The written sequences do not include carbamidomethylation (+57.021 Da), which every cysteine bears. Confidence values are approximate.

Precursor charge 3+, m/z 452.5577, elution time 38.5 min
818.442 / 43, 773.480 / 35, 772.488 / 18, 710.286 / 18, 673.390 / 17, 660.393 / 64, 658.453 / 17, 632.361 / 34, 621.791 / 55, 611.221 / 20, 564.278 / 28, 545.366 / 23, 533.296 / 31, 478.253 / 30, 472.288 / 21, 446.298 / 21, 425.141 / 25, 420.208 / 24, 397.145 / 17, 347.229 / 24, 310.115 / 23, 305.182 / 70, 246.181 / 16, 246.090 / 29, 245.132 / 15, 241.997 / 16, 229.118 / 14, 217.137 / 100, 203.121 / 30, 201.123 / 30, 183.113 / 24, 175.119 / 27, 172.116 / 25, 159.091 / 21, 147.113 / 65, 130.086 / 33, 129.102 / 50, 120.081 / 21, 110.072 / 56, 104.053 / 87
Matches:
* LDGDHWVLDGTK (very high, 99%)
Mods: none
Calculated mass: 1354.6517 Da
Matched intensity: 48%
Backbone bonds with an ion: 9 of 11
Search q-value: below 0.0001
Order not shown by the fragments: G3-D4, G10-T11
Matched peaks: 147.113 (y1); 305.182 (y3); 420.208 (y4); 533.296 (y5); 632.361 (y6); 818.442 (y7); 478.253 (y8²⁺); 564.278 (y10²⁺); 621.791 (y11²⁺); 229.118 (b2); 129.102 (y1-H2O); 130.086 (y1-NH3); 201.123 (a2); 310.115 (int(GDH)); 425.141 (int(DGDH)); 110.072 (H immonium); 159.091 (W immonium)
Likely co-fragmented peptide: MNIVVTVK/2 at m/z 452.27, with 246.090 (b2); 246.181 (y2); 347.229 (y3); 446.298 (y4); 545.366 (y5); 658.453 (y6); 772.488 (y7)

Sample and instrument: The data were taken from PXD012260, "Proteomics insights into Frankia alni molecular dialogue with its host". Origin (species): Frankia alni ACN14a. Conditions of this sample: strain: ACN14a. Digestion: trypsin. Instrument for these spectra: Q Exactive.